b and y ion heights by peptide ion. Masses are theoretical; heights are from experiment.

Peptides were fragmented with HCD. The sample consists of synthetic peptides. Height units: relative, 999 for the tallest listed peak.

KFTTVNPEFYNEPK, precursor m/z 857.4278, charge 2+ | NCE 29
mz=147.113, rel_int=77, ann=y1
mz=244.166, rel_int=999, ann=y2
mz=276.171, rel_int=230, ann=b2
mz=377.218, rel_int=154, ann=b3
mz=478.266, rel_int=77, ann=b4
mz=487.251, rel_int=154, ann=y4
mz=577.334, rel_int=230, ann=b5
mz=650.314, rel_int=154, ann=y5
mz=691.377, rel_int=205, ann=b6
mz=797.383, rel_int=179, ann=y6
mz=917.473, rel_int=51, ann=b8
mz=926.425, rel_int=77, ann=y7
mz=1023.478, rel_int=897, ann=y8
mz=1064.541, rel_int=77, ann=b9
mz=1137.521, rel_int=589, ann=y9
mz=1227.604, rel_int=51, ann=b10
mz=1236.589, rel_int=179, ann=y10
mz=1337.637, rel_int=179, ann=y11
mz=1438.685, rel_int=333, ann=y12
mz=1470.690, rel_int=179, ann=b12
mz=1585.753, rel_int=128, ann=y13

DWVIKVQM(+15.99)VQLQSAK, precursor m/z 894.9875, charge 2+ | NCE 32
mz=147.113, rel_int=180, ann=y1
mz=218.150, rel_int=80, ann=y2
mz=302.114, rel_int=999, ann=b2
mz=305.182, rel_int=180, ann=y3
mz=401.182, rel_int=689, ann=b3
mz=433.241, rel_int=100, ann=y4
mz=514.266, rel_int=110, ann=b4
mz=546.325, rel_int=130, ann=y5
mz=638.358, rel_int=110, ann=y11^2+
mz=674.383, rel_int=120, ann=y6
mz=694.900, rel_int=90, ann=y12^2+
mz=741.429, rel_int=150, ann=b6
mz=744.434, rel_int=40, ann=y13^2+
mz=773.452, rel_int=90, ann=y7
mz=837.474, rel_int=30, ann=y14^2+
mz=869.488, rel_int=40, ann=b7
mz=920.487, rel_int=60, ann=y8
mz=1016.523, rel_int=20, ann=b8
mz=1048.546, rel_int=140, ann=y9
mz=1115.592, rel_int=20, ann=b9
mz=1147.614, rel_int=150, ann=y10
mz=1243.650, rel_int=30, ann=b10
mz=1275.709, rel_int=150, ann=y11
mz=1356.734, rel_int=30, ann=b11
mz=1388.793, rel_int=70, ann=y12

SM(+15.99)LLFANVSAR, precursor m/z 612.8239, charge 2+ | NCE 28
mz=175.119, rel_int=40, ann=y1
mz=235.075, rel_int=609, ann=b2
mz=246.156, rel_int=30, ann=y2
mz=333.188, rel_int=70, ann=y3
mz=348.159, rel_int=629, ann=b3
mz=432.257, rel_int=30, ann=y4
mz=461.243, rel_int=130, ann=b4
mz=546.299, rel_int=130, ann=y5
mz=608.311, rel_int=30, ann=b5
mz=617.337, rel_int=430, ann=y6
mz=679.348, rel_int=10, ann=b6
mz=764.405, rel_int=999, ann=y7
mz=877.489, rel_int=480, ann=y8
mz=892.460, rel_int=10, ann=b8
mz=990.573, rel_int=519, ann=y9

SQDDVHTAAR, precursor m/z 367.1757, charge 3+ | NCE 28
mz=175.119, rel_int=210, ann=y1
mz=216.098, rel_int=230, ann=b2
mz=246.156, rel_int=70, ann=y2
mz=278.154, rel_int=699, ann=y5^2+
mz=317.193, rel_int=280, ann=y3
mz=327.688, rel_int=370, ann=y6^2+
mz=385.201, rel_int=170, ann=y7^2+
mz=418.241, rel_int=999, ann=y4
mz=442.715, rel_int=629, ann=y8^2+
mz=506.744, rel_int=10, ann=y9^2+
mz=555.300, rel_int=549, ann=y5
mz=654.368, rel_int=60, ann=y6
mz=769.395, rel_int=20, ann=y7

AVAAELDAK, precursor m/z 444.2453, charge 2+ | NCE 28
mz=147.113, rel_int=120, ann=y1
mz=171.113, rel_int=490, ann=b2
mz=218.150, rel_int=90, ann=y2
mz=242.150, rel_int=100, ann=b3
mz=313.187, rel_int=30, ann=b4
mz=333.177, rel_int=50, ann=y3
mz=359.193, rel_int=20, ann=y7^2+
mz=408.727, rel_int=20, ann=y8^2+
mz=446.261, rel_int=80, ann=y4
mz=575.304, rel_int=120, ann=y5
mz=646.341, rel_int=230, ann=y6
mz=717.378, rel_int=999, ann=y7
mz=816.446, rel_int=20, ann=y8

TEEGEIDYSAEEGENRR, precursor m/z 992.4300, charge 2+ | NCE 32
mz=175.119, rel_int=100, ann=y1
mz=231.098, rel_int=90, ann=b2
mz=331.220, rel_int=20, ann=y2
mz=360.140, rel_int=50, ann=b3
mz=417.162, rel_int=30, ann=b4
mz=445.263, rel_int=60, ann=y3
mz=546.204, rel_int=70, ann=b5
mz=605.776, rel_int=999, ann=y10^2+
mz=631.327, rel_int=110, ann=y5
mz=659.288, rel_int=30, ann=b6
mz=663.289, rel_int=80, ann=y11^2+
mz=719.831, rel_int=130, ann=y12^2+
mz=760.370, rel_int=50, ann=y6
mz=774.315, rel_int=70, ann=b7
mz=812.864, rel_int=270, ann=y14^2+
mz=877.385, rel_int=280, ann=y15^2+
mz=937.379, rel_int=20, ann=b8
mz=941.906, rel_int=30, ann=y16^2+
mz=960.449, rel_int=20, ann=y8
mz=1047.481, rel_int=30, ann=y9
mz=1210.545, rel_int=90, ann=y10
mz=1325.572, rel_int=30, ann=y11
mz=1624.720, rel_int=10, ann=y14

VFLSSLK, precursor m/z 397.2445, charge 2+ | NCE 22
mz=147.113, rel_int=20, ann=y1
mz=247.144, rel_int=350, ann=b2
mz=260.197, rel_int=10, ann=y2
mz=347.229, rel_int=30, ann=y3
mz=347.710, rel_int=40, ann=y6^2+
mz=360.228, rel_int=20, ann=b3
mz=434.261, rel_int=160, ann=y4
mz=547.345, rel_int=999, ann=y5
mz=694.413, rel_int=390, ann=y6

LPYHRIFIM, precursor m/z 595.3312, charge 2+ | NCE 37
mz=150.058, rel_int=220, ann=y1
mz=211.144, rel_int=210, ann=b2
mz=263.142, rel_int=150, ann=y2
mz=334.187, rel_int=220, ann=b5^2+
mz=408.731, rel_int=100, ann=y6^2+
mz=464.264, rel_int=270, ann=b7^2+
mz=538.789, rel_int=140, ann=y8^2+
mz=667.367, rel_int=220, ann=b5
mz=679.396, rel_int=230, ann=y5
mz=816.455, rel_int=939, ann=y6
mz=927.520, rel_int=170, ann=b7
mz=979.518, rel_int=999, ann=y7
mz=1076.571, rel_int=440, ann=y8

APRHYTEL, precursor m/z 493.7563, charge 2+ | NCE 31
mz=132.102, rel_int=230, ann=y1
mz=169.097, rel_int=40, ann=b2
mz=231.632, rel_int=70, ann=b4^2+
mz=261.145, rel_int=70, ann=y2
mz=313.164, rel_int=290, ann=b5^2+
mz=325.198, rel_int=240, ann=b3
mz=362.192, rel_int=70, ann=y3
mz=363.688, rel_int=709, ann=b6^2+
mz=428.209, rel_int=839, ann=b7^2+
mz=458.238, rel_int=130, ann=y7^2+
mz=462.257, rel_int=999, ann=b4
mz=625.320, rel_int=579, ann=b5
mz=662.314, rel_int=40, ann=y5
mz=726.368, rel_int=380, ann=b6
mz=818.416, rel_int=90, ann=y6
mz=855.411, rel_int=370, ann=b7
mz=915.468, rel_int=120, ann=y7

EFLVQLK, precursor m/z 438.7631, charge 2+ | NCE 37
mz=147.113, rel_int=633, ann=y1
mz=244.166, rel_int=44, ann=y4^2+
mz=260.197, rel_int=977, ann=y2
mz=277.118, rel_int=122, ann=b2
mz=300.708, rel_int=22, ann=y5^2+
mz=388.255, rel_int=466, ann=y3
mz=390.202, rel_int=22, ann=b3
mz=487.324, rel_int=999, ann=y4
mz=600.408, rel_int=488, ann=y5
mz=747.476, rel_int=22, ann=y6

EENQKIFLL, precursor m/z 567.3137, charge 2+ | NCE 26
mz=132.102, rel_int=963, ann=y1
mz=245.186, rel_int=999, ann=y2
mz=259.092, rel_int=309, ann=b2
mz=371.690, rel_int=59, ann=b6^2+
mz=373.135, rel_int=36, ann=b3
mz=392.254, rel_int=119, ann=y3
mz=438.271, rel_int=59, ann=y7^2+
mz=445.224, rel_int=178, ann=b7^2+
mz=501.194, rel_int=107, ann=b4
mz=501.766, rel_int=143, ann=b8^2+
mz=502.792, rel_int=12, ann=y8^2+
mz=505.338, rel_int=24, ann=y4
mz=629.289, rel_int=95, ann=b5
mz=633.433, rel_int=297, ann=y5
mz=742.373, rel_int=416, ann=b6
mz=761.492, rel_int=95, ann=y6
mz=875.535, rel_int=333, ann=y7
mz=889.441, rel_int=892, ann=b7
mz=1002.525, rel_int=321, ann=b8

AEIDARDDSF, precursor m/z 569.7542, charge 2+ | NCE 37
mz=166.086, rel_int=250, ann=y1
mz=201.087, rel_int=629, ann=b2
mz=253.118, rel_int=80, ann=y2
mz=314.171, rel_int=10, ann=b3
mz=483.172, rel_int=10, ann=y4
mz=639.273, rel_int=80, ann=y5
mz=710.310, rel_int=999, ann=y6
mz=771.363, rel_int=20, ann=b7
mz=825.337, rel_int=989, ann=y7
mz=886.390, rel_int=160, ann=b8
mz=938.421, rel_int=609, ann=y8
mz=973.422, rel_int=40, ann=b9
mz=1067.464, rel_int=50, ann=y9

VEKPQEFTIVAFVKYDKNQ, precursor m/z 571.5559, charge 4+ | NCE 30
mz=147.076, rel_int=322, ann=y1
mz=195.111, rel_int=55, ann=y3^2+
mz=229.118, rel_int=699, ann=b2
mz=261.119, rel_int=155, ann=y2
mz=291.666, rel_int=22, ann=b5^2+
mz=356.187, rel_int=178, ann=b6^2+
mz=357.213, rel_int=22, ann=b3
mz=389.214, rel_int=144, ann=y3
mz=398.203, rel_int=178, ann=y6^2+
mz=429.721, rel_int=133, ann=b7^2+
mz=442.247, rel_int=55, ann=y11^3+
mz=447.738, rel_int=111, ann=y7^2+
mz=480.245, rel_int=200, ann=b8^2+
mz=504.241, rel_int=178, ann=y4
mz=521.272, rel_int=266, ann=y8^2+
mz=536.787, rel_int=122, ann=b9^2+
mz=556.790, rel_int=633, ann=y9^2+
mz=582.325, rel_int=133, ann=b5
mz=606.325, rel_int=999, ann=y10^2+
mz=621.840, rel_int=44, ann=b11^2+
mz=632.336, rel_int=78, ann=b16^3+
mz=643.004, rel_int=721, ann=y16^3+
mz=662.867, rel_int=566, ann=y11^2+
mz=667.305, rel_int=455, ann=y5
mz=675.035, rel_int=78, ann=b17^3+
mz=685.702, rel_int=710, ann=y17^3+
mz=695.374, rel_int=33, ann=b12^2+
mz=711.367, rel_int=533, ann=b6
mz=713.390, rel_int=621, ann=y12^2+
mz=728.716, rel_int=766, ann=y18^3+
mz=786.925, rel_int=200, ann=y13^2+
mz=795.400, rel_int=544, ann=y6
mz=851.446, rel_int=89, ann=y14^2+
mz=858.436, rel_int=133, ann=b7
mz=894.468, rel_int=233, ann=y7
mz=915.475, rel_int=67, ann=y15^2+
mz=959.483, rel_int=200, ann=b8
mz=964.002, rel_int=666, ann=y16^2+
mz=1041.536, rel_int=200, ann=y8
mz=1072.567, rel_int=122, ann=b9
mz=1112.573, rel_int=244, ann=y9
mz=1211.642, rel_int=144, ann=y10
mz=1242.673, rel_int=33, ann=b11